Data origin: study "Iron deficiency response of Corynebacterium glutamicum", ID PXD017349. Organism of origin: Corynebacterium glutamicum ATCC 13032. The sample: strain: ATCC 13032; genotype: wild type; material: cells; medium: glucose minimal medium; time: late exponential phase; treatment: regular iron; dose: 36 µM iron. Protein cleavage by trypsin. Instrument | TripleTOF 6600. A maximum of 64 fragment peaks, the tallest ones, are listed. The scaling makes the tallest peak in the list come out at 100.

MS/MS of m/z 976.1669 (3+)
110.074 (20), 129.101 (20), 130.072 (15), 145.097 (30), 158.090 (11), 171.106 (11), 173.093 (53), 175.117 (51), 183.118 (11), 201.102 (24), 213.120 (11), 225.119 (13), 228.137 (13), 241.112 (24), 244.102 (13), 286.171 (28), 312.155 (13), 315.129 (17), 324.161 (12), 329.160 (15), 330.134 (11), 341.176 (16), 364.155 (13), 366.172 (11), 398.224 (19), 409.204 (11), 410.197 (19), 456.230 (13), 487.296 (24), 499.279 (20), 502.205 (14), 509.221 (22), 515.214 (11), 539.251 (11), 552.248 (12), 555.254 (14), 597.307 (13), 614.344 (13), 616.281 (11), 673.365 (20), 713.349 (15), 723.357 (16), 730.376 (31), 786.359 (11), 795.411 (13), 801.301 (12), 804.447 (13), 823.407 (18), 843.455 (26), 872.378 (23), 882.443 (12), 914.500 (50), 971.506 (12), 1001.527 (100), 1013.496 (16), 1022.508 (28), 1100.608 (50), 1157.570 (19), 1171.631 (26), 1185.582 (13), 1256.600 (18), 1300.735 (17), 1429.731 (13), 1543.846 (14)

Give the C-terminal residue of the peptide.
Arginine (R)

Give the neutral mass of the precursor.
Taking the proton mass 1.00728 off the m/z and then multiplying by 3 gives 2925.479 Da.

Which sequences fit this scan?
1. TALVNDAHAEYAKLEEAVSAIGGEAQIR - 0.99

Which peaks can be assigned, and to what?
1001.527: y10
173.093: b2
175.117: y1
1100.608: y11
914.500: y9
730.376: y7
145.097: a2
1022.508: b10
286.171: b3
843.455: y8
1171.631: y12
487.296: y4
499.279: b5
110.074: imm(H)
673.365: y6
1256.600: b12
315.129: internal GGEA
713.349: y7-NH3
1429.731: y14
158.090: y1-NH3

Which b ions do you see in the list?
b2, b3, b5, b10 and b12.

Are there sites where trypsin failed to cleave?
Count: 1. Location: after K13.